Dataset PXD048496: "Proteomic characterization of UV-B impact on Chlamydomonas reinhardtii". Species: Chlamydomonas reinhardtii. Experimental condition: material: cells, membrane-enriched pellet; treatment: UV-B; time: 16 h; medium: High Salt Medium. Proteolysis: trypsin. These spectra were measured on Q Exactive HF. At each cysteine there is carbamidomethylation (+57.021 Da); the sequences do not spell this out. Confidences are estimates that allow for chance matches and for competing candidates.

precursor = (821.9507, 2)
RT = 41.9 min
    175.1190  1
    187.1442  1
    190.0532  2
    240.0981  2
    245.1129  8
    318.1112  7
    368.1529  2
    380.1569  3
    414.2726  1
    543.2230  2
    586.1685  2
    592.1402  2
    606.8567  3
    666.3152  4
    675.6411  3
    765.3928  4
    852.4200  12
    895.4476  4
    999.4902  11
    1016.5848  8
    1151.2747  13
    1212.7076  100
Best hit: (ac)-M(ox)QLPVTVLNANTKR
Confidence: highly likely
Modified residues: acetylation on the N-terminus and oxidation on M1 | Monoisotopic mass: 1641.8872 Da | Precursor mass error: -0.2 ppm | Matched intensity: 62% | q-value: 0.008 | Protein: T-complex protein 1 subunit gamma (CHLRE_10g443250v5, A8II42) | Protein positions: 1-14 | Precursor neutral mass: 1641.887 Da
Interpreted peaks:
* 175.1190 = y1
* 190.0532 = b1
* 318.1112 = b2
* 606.8567 = y11++
* 1016.5848 = y9
* 1212.7076 = y11